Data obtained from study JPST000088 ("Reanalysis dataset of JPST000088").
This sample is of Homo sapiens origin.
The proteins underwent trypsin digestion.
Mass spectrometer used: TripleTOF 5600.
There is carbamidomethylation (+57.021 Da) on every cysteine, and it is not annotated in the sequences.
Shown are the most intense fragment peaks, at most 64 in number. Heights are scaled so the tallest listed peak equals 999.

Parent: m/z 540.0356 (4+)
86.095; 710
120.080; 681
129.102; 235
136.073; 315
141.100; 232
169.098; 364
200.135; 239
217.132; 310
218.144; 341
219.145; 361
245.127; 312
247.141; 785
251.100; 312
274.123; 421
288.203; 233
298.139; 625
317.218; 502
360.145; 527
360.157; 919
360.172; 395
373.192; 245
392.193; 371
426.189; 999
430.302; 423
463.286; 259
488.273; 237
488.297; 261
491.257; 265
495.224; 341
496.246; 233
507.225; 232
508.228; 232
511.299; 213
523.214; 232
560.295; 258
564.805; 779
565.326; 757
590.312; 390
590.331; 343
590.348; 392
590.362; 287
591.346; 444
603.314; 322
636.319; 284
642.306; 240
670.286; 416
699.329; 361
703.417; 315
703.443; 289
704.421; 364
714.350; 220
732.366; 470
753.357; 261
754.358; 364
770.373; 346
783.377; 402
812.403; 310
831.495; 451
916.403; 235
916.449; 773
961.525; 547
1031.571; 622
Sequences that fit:
1. FVFPFDYLPAEQLCIVAK, 99%
Mods: only the fixed ones; Calculated mass: 2156.1016 Da; Precursor error: +5.4 ppm; Share of listed intensity explained: 36%; Bond coverage: 9 of 17; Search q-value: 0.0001; Source protein: Myoferlin (MYOF, Q9NZM1); Protein's organism: Homo sapiens; Measured neutral mass: 2156.113 Da
Peaks accounted for:
int. PFD: 360.157
b(2): 247.141
y(10)²⁺: 564.805
Imm-L/I: 86.095
Imm-F: 120.080
int. PAE: 298.139
y(9): 1031.571
y(3): 317.218
y(4): 430.302
int. FPF: 392.193
y(5): 590.331
Imm-Y: 136.073
y(6): 703.417
b(4): 491.257
b(6): 753.357
int. CIV: 373.192
y(1)-H2O: 129.102
int. FPFD: 507.225
int. PFDY: 523.214